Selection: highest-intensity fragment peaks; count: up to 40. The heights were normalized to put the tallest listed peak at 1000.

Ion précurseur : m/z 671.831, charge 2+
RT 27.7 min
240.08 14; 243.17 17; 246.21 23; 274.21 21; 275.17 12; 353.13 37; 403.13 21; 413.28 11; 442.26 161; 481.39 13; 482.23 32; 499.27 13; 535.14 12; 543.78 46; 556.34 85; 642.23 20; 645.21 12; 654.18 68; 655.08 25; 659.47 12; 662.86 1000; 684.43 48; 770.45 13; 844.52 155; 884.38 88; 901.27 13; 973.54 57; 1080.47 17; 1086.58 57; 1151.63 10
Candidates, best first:
#1 QQLEC(cam)QNPVAR - 99%
Modifications: carbamidomethylation on C5; Cleavages seen: 7 of 10; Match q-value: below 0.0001; Protein: Pyrroline-5-carboxylate reductase (proC, Q99TZ0); Location: 106-116; Protein's organism: Staphylococcus aureus; Residues the ladder does not order: P8-V9, A10-R11
Peak assignments:
246.21 → y2
442.26 → y4
556.34 → y5
684.43 → y6
844.52 → y7
973.54 → y8
1086.58 → y9
543.78 → y9^2+
499.27 → b4
353.13 → b3-NH3
482.23 → b4-NH3
884.38 → b7-NH3
662.86 → precursor-H2O^2+

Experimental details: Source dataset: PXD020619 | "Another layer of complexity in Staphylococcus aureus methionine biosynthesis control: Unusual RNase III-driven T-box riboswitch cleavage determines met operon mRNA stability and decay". Biological source: Staphylococcus aureus subsp. aureus str. Newman. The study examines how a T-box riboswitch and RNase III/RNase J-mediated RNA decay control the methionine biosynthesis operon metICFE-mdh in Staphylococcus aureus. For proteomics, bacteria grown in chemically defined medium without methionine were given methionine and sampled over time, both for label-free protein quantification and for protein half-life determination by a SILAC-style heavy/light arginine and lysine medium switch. The sample: strain: Newman; material: cells; medium: chemically defined medium without methionine; treatment: methionine addition after methionine deprivation; dose: 10 mM methionine; time: 240 min after methionine addition; method: Orbitrap Elite, label-free. Proteins were proteolysed with trypsin. Method used for fragmentation: CID. The fragment scans are low resolution (about ±0.5 m/z).